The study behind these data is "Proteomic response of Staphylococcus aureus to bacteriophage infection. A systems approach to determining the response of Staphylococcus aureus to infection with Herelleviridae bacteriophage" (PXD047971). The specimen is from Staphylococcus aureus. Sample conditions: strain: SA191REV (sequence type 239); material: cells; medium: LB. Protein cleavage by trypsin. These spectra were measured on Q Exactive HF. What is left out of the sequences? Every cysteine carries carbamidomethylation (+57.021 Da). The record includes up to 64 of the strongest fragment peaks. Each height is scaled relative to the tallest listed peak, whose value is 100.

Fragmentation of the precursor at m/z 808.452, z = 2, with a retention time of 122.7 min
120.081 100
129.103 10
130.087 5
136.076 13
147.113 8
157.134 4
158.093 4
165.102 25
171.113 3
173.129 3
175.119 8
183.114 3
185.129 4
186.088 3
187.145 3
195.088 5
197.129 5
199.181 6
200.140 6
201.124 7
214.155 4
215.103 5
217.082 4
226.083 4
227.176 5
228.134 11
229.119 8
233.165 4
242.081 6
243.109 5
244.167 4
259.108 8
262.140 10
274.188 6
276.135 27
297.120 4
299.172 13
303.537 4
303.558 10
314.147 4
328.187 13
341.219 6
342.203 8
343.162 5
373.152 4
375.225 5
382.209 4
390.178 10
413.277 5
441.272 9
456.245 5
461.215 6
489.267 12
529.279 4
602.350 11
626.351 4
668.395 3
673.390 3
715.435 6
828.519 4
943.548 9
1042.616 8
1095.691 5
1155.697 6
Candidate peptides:
1. FQNALVDIILNIDK, very likely, 90%
Molecular formula: C74H122N18O22; Neutral mass: 1614.889 Da
Identified fragments: 147.113 [y1], 262.140 [y2], 375.225 [y3], 489.267 [y4], 602.350 [y5], 715.435 [y6], 828.519 [y7], 943.548 [y8], 1042.616 [y9], 1155.697 [y10], 276.135 [b2], 390.178 [b3], 461.215 [b4], 129.103 [y1-H2O], 130.087 [y1-NH3], 259.108 [b2-NH3], 373.152 [b3-NH3], 157.134 [int. AL-CO], 158.093 [int. NA-CO], 185.129 [int. AL], 186.088 [int. NA], 199.181 [int. II-CO], 200.140 [int. LN-CO], 201.124 [int. DI-CO], 215.103 [int. VD], 227.176 [int. II], 228.134 [int. LN], 229.119 [int. DI], 243.109 [int. QN], 299.172 [int. NAL], 314.147 [int. QNA], 328.187 [int. LVD], 341.219 [int. ILN], 342.203 [int. DII], 343.162 [int. NID], 441.272 [int. LVDI], 456.245 [int. LNID], 120.081 [imm F]